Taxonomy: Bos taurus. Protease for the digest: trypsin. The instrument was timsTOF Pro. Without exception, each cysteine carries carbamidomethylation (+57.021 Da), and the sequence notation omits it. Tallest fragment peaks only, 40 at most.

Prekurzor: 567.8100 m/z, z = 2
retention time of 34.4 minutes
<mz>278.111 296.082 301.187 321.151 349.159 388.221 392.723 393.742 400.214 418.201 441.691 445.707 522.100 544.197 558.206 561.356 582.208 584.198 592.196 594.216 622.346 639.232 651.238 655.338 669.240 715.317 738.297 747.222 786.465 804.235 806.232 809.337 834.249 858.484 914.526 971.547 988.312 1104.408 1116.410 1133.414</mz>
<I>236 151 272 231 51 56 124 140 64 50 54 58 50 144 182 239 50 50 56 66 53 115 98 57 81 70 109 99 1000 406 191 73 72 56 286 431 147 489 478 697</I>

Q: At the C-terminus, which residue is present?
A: Residue: lysine (K).

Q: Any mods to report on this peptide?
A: No, nothing to report.

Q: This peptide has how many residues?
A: Length: 11 residues.

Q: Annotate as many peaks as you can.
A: y5 = 561.36 | y7 = 786.47 | y7^2 = 393.74 | y9 = 914.53 | y10 = 971.55 | b3 = 278.11

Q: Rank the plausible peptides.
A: YGGAPQSLTLK
Confidence: 0.99

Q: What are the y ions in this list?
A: y5, y7, y9 and y10.

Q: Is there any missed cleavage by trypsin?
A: None present.

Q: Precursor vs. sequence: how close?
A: Taking 567.8113 as the calculated m/z, the error equals -2.3 ppm.